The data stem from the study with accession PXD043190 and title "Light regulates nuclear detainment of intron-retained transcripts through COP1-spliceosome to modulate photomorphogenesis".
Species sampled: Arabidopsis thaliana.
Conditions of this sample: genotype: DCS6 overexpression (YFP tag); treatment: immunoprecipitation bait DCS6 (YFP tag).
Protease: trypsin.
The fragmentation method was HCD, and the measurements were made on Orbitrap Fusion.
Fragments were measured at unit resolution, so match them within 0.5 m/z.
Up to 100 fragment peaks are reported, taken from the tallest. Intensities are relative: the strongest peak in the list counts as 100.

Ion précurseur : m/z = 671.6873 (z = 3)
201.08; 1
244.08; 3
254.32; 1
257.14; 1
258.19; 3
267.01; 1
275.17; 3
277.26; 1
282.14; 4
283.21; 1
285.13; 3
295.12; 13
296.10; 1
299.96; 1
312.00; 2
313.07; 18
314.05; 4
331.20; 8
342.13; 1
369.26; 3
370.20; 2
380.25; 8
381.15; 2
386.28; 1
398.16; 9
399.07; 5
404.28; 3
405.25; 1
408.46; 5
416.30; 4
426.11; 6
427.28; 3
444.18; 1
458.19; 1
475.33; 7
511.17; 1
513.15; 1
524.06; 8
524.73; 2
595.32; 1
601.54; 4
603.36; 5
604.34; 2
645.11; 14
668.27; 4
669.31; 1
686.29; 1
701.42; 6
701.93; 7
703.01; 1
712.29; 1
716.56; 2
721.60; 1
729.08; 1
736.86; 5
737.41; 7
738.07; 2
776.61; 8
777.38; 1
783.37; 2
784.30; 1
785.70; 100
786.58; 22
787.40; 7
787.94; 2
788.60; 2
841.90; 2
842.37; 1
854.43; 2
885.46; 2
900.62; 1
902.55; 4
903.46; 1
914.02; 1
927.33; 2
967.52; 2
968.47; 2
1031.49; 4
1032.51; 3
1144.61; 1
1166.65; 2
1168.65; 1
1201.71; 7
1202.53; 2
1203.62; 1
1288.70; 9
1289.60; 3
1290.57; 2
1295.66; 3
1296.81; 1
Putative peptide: EGGSIPALSGLEDALKAEQK
Chance of being right: 0.99
PTMs: none | Molecular formula: C86H145N23O32 | Monoisotopic mass: 2012.0426 Da | Matched intensity: 57% | Bonds covered: 13 of 19 | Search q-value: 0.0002 | Cleavage: one end was not made by the enzyme
Peak identities: 275.17 y2+; 404.28 y3+; 475.33 y4+; 603.36 y5+; 902.55 y8+; 1031.49 y9+; 1201.71 y11+; 601.54 y11++; 1288.70 y12+; 645.11 y12++; 701.42 y13++; 736.86 y14++; 785.70 y15++; 524.06 y15+++; 244.08 b3+; 331.20 b4+; 258.19 y2-NH3+; 776.61 y15-H2O++; 313.07 b4-H2O+; 416.30 a5+; 405.25 y3+ M+1; 604.34 y5+ M+1; 903.46 y8+ M+1; 1032.51 y9+ M+1; 1202.53 y11+ M+1; 1289.60 y12+ M+1